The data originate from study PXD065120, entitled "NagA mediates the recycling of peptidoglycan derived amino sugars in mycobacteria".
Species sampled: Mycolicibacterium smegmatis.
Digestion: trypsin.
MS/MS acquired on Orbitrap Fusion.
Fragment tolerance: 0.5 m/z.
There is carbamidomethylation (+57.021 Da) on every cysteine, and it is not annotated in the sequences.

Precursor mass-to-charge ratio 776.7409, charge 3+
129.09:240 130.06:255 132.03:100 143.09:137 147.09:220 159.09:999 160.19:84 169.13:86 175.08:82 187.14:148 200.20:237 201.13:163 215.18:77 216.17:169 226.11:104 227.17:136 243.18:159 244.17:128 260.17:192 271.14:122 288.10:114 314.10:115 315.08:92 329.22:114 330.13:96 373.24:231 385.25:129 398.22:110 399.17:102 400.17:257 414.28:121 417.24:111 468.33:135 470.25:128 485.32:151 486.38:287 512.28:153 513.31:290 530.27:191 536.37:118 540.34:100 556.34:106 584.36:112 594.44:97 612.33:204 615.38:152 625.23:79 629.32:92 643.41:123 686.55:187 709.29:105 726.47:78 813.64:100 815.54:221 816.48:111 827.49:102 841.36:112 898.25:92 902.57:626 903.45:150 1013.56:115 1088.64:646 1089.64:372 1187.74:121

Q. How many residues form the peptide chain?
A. Residue count: 22.

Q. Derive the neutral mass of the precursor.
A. 2327.201 Da, i.e. (m/z − 1.00728) × 3.

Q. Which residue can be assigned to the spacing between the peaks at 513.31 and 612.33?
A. Peak-to-peak difference 99.02; matches valine (V), residue mass 99.07.

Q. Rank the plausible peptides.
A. AAGAEIVNTADQVWSEAELLLK (very strong)

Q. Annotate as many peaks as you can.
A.
m/z 129.09: y1-H2O
m/z 130.06: y1-NH3
m/z 143.09: b2
m/z 147.09: y1
m/z 159.09: W immonium
m/z 187.14: y3++
m/z 200.20: b3
m/z 243.18: y2-NH3 or a4
m/z 260.17: y2
m/z 271.14: b4
m/z 373.24: y3
m/z 400.17: b5
m/z 468.33: y4-H2O
m/z 485.32: a6
m/z 486.38: y4
m/z 513.31: b6
m/z 584.36: a7
m/z 594.44: y10++ or b7-H2O
m/z 612.33: b7
m/z 615.38: y5
m/z 686.55: y6
m/z 726.47: b8
m/z 815.54: y7
m/z 816.48: y7 13C
m/z 827.49: b9
m/z 902.57: y8
m/z 903.45: y8 13C
m/z 1013.56: b11
m/z 1088.64: y9
m/z 1089.64: y9 13C
m/z 1187.74: y10

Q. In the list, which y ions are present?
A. y1, y2, y3, y4, y5, y6, y7, y8, y9 and y10.

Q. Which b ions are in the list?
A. b2, b3, b4, b5, b6, b7, b8, b9 and b11.

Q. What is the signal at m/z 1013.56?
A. The signal at m/z 1013.56 corresponds to b11, namely the first 11 residues (AAGAEIVNTAD), charge 1+.